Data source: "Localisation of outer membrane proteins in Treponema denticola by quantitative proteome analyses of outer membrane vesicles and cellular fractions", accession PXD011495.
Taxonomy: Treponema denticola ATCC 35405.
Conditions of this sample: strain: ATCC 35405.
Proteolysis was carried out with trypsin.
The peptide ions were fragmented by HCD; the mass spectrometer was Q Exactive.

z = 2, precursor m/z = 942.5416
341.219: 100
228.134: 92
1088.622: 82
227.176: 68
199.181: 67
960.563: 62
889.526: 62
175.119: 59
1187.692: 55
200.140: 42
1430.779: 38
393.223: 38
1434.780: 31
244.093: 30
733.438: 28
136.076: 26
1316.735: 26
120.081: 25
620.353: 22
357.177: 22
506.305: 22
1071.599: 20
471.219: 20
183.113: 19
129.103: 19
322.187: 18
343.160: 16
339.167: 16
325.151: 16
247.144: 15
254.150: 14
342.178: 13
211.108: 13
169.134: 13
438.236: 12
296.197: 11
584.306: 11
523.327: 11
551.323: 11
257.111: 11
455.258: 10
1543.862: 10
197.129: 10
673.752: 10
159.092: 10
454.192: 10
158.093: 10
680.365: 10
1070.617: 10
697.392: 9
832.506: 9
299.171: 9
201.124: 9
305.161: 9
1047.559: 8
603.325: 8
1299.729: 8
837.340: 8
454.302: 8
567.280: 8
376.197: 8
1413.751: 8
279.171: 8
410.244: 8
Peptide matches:
1) LLNLNEVQAGVLNIAFR | 99%
Formula: C85H142N24O24; Calculated mass: 1883.0629 Da; Precursor mass error: +3.1 ppm; Backbone bonds with an ion: 15 of 16; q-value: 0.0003; From protein: Helicase HerA-like C-terminal domain-containing protein (TDE_1312, Q73N44); Location: 122-138
Peak annotations: F immonium = 120.08; y1-NH3 = 158.09; y1 = 175.12; a2 = 199.18; internal LN-CO = 200.14; b2 = 227.18; internal LN = 228.13; internal NE = 244.09; internal VQA = 299.17; y2-NH3 = 305.16; y2 = 322.19; internal NEV-H2O = 325.15; internal LNE-H2O = 339.17; b3 = 341.22; internal NLN = 342.18; internal NEV = 343.16; internal LNE = 357.18; y3-NH3 = 376.20; y3 = 393.22; b4 = 454.30; internal LNLN = 455.26; internal NLNE = 471.22; y4 = 506.31; b5-NH3 = 551.32; y5-NH3 = 603.33; y5 = 620.35; b6-NH3 = 680.37; b6 = 697.39; y6 = 733.44; y7 = 832.51; y8 = 889.53; y9 = 960.56; y10-NH3 = 1071.60; y10 = 1088.62; y11 = 1187.69; y12 = 1316.74; y13-NH3 = 1413.75; y13 = 1430.78; y14 = 1543.86